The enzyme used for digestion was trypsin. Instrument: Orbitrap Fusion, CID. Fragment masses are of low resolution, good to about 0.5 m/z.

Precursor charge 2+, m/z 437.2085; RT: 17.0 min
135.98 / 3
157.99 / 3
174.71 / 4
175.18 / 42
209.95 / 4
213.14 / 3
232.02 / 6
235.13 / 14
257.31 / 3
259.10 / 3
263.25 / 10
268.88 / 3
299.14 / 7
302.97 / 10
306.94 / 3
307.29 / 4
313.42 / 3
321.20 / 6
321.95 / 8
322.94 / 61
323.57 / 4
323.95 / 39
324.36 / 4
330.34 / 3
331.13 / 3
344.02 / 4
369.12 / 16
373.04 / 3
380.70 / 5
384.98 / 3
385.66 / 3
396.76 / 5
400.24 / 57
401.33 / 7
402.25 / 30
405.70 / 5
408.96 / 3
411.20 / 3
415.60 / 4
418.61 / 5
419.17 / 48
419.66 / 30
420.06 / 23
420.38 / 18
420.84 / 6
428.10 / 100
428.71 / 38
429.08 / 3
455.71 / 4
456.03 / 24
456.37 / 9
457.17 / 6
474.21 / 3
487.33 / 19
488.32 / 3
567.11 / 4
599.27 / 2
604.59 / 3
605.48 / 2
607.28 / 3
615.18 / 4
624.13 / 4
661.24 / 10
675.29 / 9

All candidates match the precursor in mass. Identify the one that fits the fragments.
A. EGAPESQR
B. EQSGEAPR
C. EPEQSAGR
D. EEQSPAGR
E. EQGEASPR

Best fit: D

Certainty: 0.99
Peak identities:
175.18  y1
232.02  y2
302.97  y3
400.24  y4
487.33  y5
259.10  b2
474.21  b4
235.13  y5-H2O 2+
369.12  b3-H2O
456.37  b4-H2O
428.10  p-H2O 2+
401.33  y4 isotope
488.32  y5 isotope